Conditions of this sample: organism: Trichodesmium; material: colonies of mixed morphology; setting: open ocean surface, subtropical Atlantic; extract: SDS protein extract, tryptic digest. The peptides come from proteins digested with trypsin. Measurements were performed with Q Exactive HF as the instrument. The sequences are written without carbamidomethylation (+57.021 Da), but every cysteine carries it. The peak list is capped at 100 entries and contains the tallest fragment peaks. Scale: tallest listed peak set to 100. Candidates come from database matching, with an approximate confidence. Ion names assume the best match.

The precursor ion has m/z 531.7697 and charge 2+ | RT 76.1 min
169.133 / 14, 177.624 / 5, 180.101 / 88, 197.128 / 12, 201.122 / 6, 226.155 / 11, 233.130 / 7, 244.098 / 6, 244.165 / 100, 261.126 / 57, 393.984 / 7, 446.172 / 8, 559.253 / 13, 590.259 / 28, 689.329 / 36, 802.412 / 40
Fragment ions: -
Sequence: not identified